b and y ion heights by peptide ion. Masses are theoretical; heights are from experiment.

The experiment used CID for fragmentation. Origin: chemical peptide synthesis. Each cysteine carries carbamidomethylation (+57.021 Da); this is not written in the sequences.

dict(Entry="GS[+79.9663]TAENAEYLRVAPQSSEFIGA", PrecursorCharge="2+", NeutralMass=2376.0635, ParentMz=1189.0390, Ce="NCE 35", mass=np.array([536.271, 623.304, 640.197, 686.301, 710.336, 711.234, 834.375, 838.394, 840.277, 935.447, 990.987, 1003.340, 1006.484, 1059.462, 1105.552, 1116.425, 1144.515, 1261.654, 1272.526, 1371.594, 1374.738, 1442.631, 1537.801, 1539.684, 1666.844, 1667.742, 1737.881, 1841.807, 1851.924, 1980.966]), intensity=np.array([2, 3, 2, 2, 4, 3, 2, 2, 1, 100, 2, 4, 20, 26, 3, 44, 14, 22, 8, 16, 14, 57, 10, 4, 10, 13, 8, 1, 4, 1]), annotation=["y(5)", "y(6)", "b(6)", "b(12)^2", "y(7)", "b(7)", "b(15)^2", "y(8)", "b(8)", "y(9)", "y(18)^2", "b(9)", "y(10)", "b(19)^2", "y(11)", "b(10)", "b(21)^2", "y(12)", "b(11)", "b(12)", "y(13)", "b(13)", "y(14)", "b(14)", "y(15)", "b(15)", "y(16)", "b(17)", "y(17)", "y(18)"])

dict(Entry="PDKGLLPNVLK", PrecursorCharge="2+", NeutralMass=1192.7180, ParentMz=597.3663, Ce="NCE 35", mass=np.array([213.087, 260.197, 341.182, 342.226, 359.265, 398.203, 418.237, 467.771, 473.308, 491.326, 511.287, 524.313, 548.840, 570.361, 624.372, 683.445, 721.424, 796.529, 835.467, 853.551, 934.536, 981.646, 1047.620, 1096.672]), intensity=np.array([7, 6, 27, 3, 2, 10, 1, 4, 2, 88, 28, 6, 20, 82, 56, 55, 1, 19, 5, 100, 16, 14, 17, 2]), annotation=["b(2)", "y(2)", "b(3)", "y(6)^2", "y(3)", "b(4)", "b(8)^2", "b(9)^2", "y(4)", "y(9)^2", "b(5)", "b(10)^2", "y(10)^2", "y(5)", "b(6)", "y(6)", "b(7)", "y(7)", "b(8)", "y(8)", "b(9)", "y(9)", "b(10)", "y(10)"])

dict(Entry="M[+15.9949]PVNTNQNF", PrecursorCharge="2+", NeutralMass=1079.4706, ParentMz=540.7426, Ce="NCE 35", mass=np.array([166.086, 245.095, 280.129, 344.164, 408.188, 458.207, 522.231, 559.254, 623.278, 673.297, 737.321, 801.356, 915.399]), intensity=np.array([14, 8, 37, 17, 8, 100, 17, 15, 4, 27, 13, 59, 47]), annotation=["y(1)", "b(2)", "y(2)", "b(3)", "y(3)", "b(4)", "y(4)", "b(5)", "y(5)", "b(6)", "y(6)", "b(7)", "b(8)"])

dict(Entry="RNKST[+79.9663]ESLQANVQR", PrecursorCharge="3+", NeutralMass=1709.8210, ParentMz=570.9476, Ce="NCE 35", mass=np.array([175.119, 243.643, 258.648, 271.151, 294.167, 303.178, 334.150, 358.196, 398.671, 399.246, 402.246, 414.738, 442.187, 458.254, 486.278, 498.729, 516.289, 522.775, 562.758, 587.326, 598.277, 613.282, 655.298, 656.798, 667.292, 704.833, 715.385, 720.846, 768.862, 777.867, 796.335, 828.469, 883.367, 915.501, 996.451, 1044.543]), intensity=np.array([5, 1, 2, 5, 2, 12, 5, 6, 6, 11, 14, 7, 24, 4, 5, 21, 47, 13, 14, 100, 10, 1, 11, 3, 3, 9, 93, 1, 8, 2, 4, 26, 2, 18, 4, 5]), annotation=["y(1)", "b(4)^2", "y(4)^2", "b(2)", "y(5)^2", "y(2)", "b(5)^2", "y(6)^2", "b(6)^2", "b(3)", "y(3)", "y(7)^2", "b(7)^2", "y(8)^2", "b(4)", "b(8)^2", "y(4)", "y(9)^2", "b(9)^2", "y(5)", "b(10)^2", "y(10)^2", "b(11)^2", "y(11)^2", "b(5)", "b(12)^2", "y(6)", "y(12)^2", "b(13)^2", "y(13)^2", "b(6)", "y(7)", "b(7)", "y(8)", "b(8)", "y(9)"])

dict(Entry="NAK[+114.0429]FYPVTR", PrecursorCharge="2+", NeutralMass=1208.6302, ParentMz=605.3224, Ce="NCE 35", mass=np.array([175.119, 276.167, 375.235, 428.225, 467.743, 472.288, 512.782, 518.267, 548.301, 575.294, 635.351, 738.357, 782.420, 835.410, 934.478, 1024.557, 1035.526]), intensity=np.array([2, 3, 4, 55, 1, 76, 100, 2, 40, 34, 57, 35, 91, 2, 3, 7, 5]), annotation=["y(1)", "y(2)", "y(3)", "b(3)", "b(7)^2", "y(4)", "y(7)^2", "b(8)^2", "y(8)^2", "b(4)", "y(5)", "b(5)", "y(6)", "b(6)", "b(7)", "y(7)", "b(8)"])

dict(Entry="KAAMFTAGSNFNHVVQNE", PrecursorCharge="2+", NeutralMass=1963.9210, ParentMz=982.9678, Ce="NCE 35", mass=np.array([390.162, 402.217, 433.215, 489.230, 490.237, 549.285, 588.299, 594.276, 622.786, 650.333, 658.305, 689.322, 708.829, 721.370, 725.358, 738.856, 778.392, 782.363, 788.390, 839.401, 847.883, 852.420, 865.424, 883.402, 909.441, 918.920, 1100.512, 1126.535, 1187.544, 1240.578, 1244.565, 1315.603, 1377.637, 1416.650, 1476.705, 1563.719, 1575.774, 1694.759, 1703.832, 1765.796, 1836.833]), intensity=np.array([11, 5, 2, 10, 2, 13, 3, 1, 2, 13, 2, 29, 5, 25, 33, 40, 10, 1, 51, 13, 3, 100, 12, 5, 84, 8, 11, 14, 13, 20, 42, 24, 24, 28, 63, 14, 67, 5, 1, 2, 3]), annotation=["y(3)", "b(4)", "b(9)^2", "y(4)", "b(10)^2", "b(5)", "y(5)", "y(10)^2", "y(11)^2", "b(6)", "y(12)^2", "b(13)^2", "y(13)^2", "b(7)", "y(6)", "b(14)^2", "b(8)", "y(14)^2", "b(15)^2", "y(7)", "y(15)^2", "b(16)^2", "b(9)", "y(16)^2", "b(17)^2", "y(17)^2", "y(9)", "b(11)", "y(10)", "b(12)", "y(11)", "y(12)", "b(13)", "y(13)", "b(14)", "y(14)", "b(15)", "y(15)", "b(16)", "y(16)", "y(17)"])

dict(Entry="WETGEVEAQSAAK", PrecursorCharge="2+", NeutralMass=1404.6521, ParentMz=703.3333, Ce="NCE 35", mass=np.array([218.150, 288.161, 289.187, 316.129, 376.219, 417.177, 474.198, 504.278, 545.772, 575.315, 603.241, 803.426, 831.352, 902.389, 932.468, 989.490, 1030.448, 1090.537, 1117.480, 1188.517, 1219.580, 1259.554]), intensity=np.array([2, 6, 2, 24, 11, 9, 2, 8, 7, 22, 18, 42, 7, 4, 9, 32, 6, 100, 2, 4, 4, 5]), annotation=["y(2)", "y(6)^2", "y(3)", "b(2)", "y(4)", "b(3)", "b(4)", "y(5)", "y(11)^2", "y(6)", "b(5)", "y(8)", "b(7)", "b(8)", "y(9)", "y(10)", "b(9)", "y(11)", "b(10)", "b(11)", "y(12)", "b(12)"])

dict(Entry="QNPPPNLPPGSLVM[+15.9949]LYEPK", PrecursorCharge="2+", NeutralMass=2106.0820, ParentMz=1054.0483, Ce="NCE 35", mass=np.array([761.394, 884.471, 932.997, 955.500, 990.019, 1012.521, 1346.702, 1459.786]), intensity=np.array([2, 2, 100, 1, 1, 2, 15, 1]), annotation=["b(7)", "y(16)^2", "y(17)^2", "b(9)", "y(18)^2", "b(10)", "y(12)", "y(13)"])

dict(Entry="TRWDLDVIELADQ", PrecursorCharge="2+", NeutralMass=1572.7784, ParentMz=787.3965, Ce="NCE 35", mass=np.array([258.156, 262.103, 333.140, 444.235, 446.225, 500.267, 559.262, 564.788, 575.267, 621.330, 656.848, 672.346, 688.351, 714.362, 736.873, 886.442, 902.447, 999.526, 1015.531, 1128.568, 1130.558, 1241.652, 1312.690, 1316.637, 1427.717]), intensity=np.array([2, 9, 11, 2, 15, 3, 8, 19, 29, 35, 50, 27, 29, 100, 3, 53, 6, 89, 2, 61, 4, 56, 49, 4, 17]), annotation=["b(2)", "y(2)", "y(3)", "b(3)", "y(4)", "b(8)^2", "b(4)", "b(9)^2", "y(5)", "b(10)^2", "b(11)^2", "b(5)", "y(6)", "b(12)^2", "y(12)^2", "b(7)", "y(8)", "b(8)", "y(9)", "b(9)", "y(10)", "b(10)", "b(11)", "y(11)", "b(12)"])

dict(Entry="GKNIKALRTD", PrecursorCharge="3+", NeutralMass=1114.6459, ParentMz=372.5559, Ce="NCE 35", mass=np.array([186.124, 235.092, 252.642, 271.176, 288.161, 300.167, 306.695, 352.208, 363.237, 391.194, 408.751, 413.251, 441.288, 465.772, 491.811, 504.278, 529.819, 541.346, 575.315, 703.410]), intensity=np.array([12, 2, 1, 5, 14, 7, 13, 15, 4, 19, 6, 17, 2, 100, 2, 30, 4, 13, 64, 6]), annotation=["b(2)", "y(2)", "y(4)^2", "b(5)^2", "y(5)^2", "b(3)", "b(6)^2", "y(6)^2", "b(7)^2", "y(3)", "y(7)^2", "b(4)", "b(8)^2", "y(8)^2", "b(9)^2", "y(4)", "y(9)^2", "b(5)", "y(5)", "y(6)"])

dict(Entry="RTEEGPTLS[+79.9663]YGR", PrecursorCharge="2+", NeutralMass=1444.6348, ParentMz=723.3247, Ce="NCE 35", mass=np.array([232.140, 258.156, 386.185, 387.199, 388.671, 395.204, 437.197, 442.727, 465.708, 516.241, 526.226, 530.229, 562.202, 573.263, 594.750, 607.758, 645.274, 670.315, 771.363, 776.334, 873.387, 884.447, 930.408, 1051.446, 1059.451, 1188.493, 1214.509, 1271.530, 1289.541]), intensity=np.array([9, 15, 13, 25, 15, 97, 4, 8, 8, 100, 11, 3, 44, 24, 13, 29, 25, 56, 4, 15, 5, 37, 49, 5, 10, 11, 7, 10, 9]), annotation=["y(2)", "b(2)", "b(7)^2", "b(3)", "y(6)^2", "y(3)", "y(7)^2", "b(8)^2", "y(8)^2", "b(4)", "b(9)^2", "y(9)^2", "y(4)", "b(5)", "y(10)^2", "b(10)^2", "y(11)^2", "b(6)", "b(7)", "y(6)", "y(7)", "b(8)", "y(8)", "b(9)", "y(9)", "y(10)", "b(10)", "b(11)", "y(11)"])

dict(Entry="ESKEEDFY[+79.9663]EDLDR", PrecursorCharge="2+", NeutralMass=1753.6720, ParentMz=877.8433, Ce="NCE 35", mass=np.array([290.146, 345.177, 403.230, 433.182, 445.668, 474.219, 518.257, 519.202, 554.697, 576.716, 603.262, 619.218, 641.237, 647.299, 676.732, 705.758, 718.289, 733.274, 769.806, 790.787, 813.322, 865.357, 890.329, 1037.398, 1108.387, 1152.425, 1237.430, 1281.467, 1352.457, 1410.510, 1465.541, 1580.568]), intensity=np.array([9, 4, 55, 3, 3, 11, 32, 14, 3, 4, 12, 2, 6, 32, 4, 22, 27, 7, 86, 17, 99, 8, 52, 100, 6, 67, 6, 31, 8, 26, 3, 9]), annotation=["y(2)", "b(3)", "y(3)", "b(7)^2", "y(6)^2", "b(4)", "y(4)", "y(7)^2", "b(8)^2", "y(8)^2", "b(5)", "b(9)^2", "y(9)^2", "y(5)", "b(10)^2", "y(10)^2", "b(6)", "b(11)^2", "y(11)^2", "b(12)^2", "y(12)^2", "b(7)", "y(6)", "y(7)", "b(8)", "y(8)", "b(9)", "y(9)", "b(10)", "y(10)", "b(11)", "b(12)"])

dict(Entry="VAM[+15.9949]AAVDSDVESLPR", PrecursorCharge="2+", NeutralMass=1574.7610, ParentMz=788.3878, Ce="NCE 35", mass=np.array([272.172, 318.148, 385.256, 389.185, 460.222, 472.288, 559.291, 601.330, 674.318, 700.399, 703.335, 738.854, 761.350, 815.426, 876.377, 902.458, 975.445, 1017.485, 1104.488, 1116.553, 1187.590, 1191.520, 1258.627, 1304.604]), intensity=np.array([29, 5, 13, 8, 30, 28, 37, 23, 20, 12, 26, 3, 9, 15, 9, 31, 16, 100, 21, 64, 20, 13, 14, 29]), annotation=["y(2)", "b(3)", "y(3)", "b(4)", "b(5)", "y(4)", "b(6)", "y(5)", "b(7)", "y(6)", "y(13)^2", "y(14)^2", "b(8)", "y(7)", "b(9)", "y(8)", "b(10)", "y(9)", "b(11)", "y(10)", "y(11)", "b(12)", "y(12)", "b(13)"])

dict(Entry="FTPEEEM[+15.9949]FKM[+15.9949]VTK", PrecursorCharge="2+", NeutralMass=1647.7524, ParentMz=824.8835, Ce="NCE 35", mass=np.array([494.264, 587.778, 622.359, 651.773, 701.307, 751.831, 769.428, 916.463, 1045.506, 1155.503, 1174.548, 1400.644, 1401.606]), intensity=np.array([5, 2, 2, 2, 100, 8, 3, 3, 3, 2, 3, 5, 6]), annotation=["y(4)", "y(9)^2", "y(5)", "b(10)^2", "b(11)^2", "b(12)^2", "y(6)", "y(7)", "y(8)", "b(9)", "y(9)", "y(11)", "b(11)"])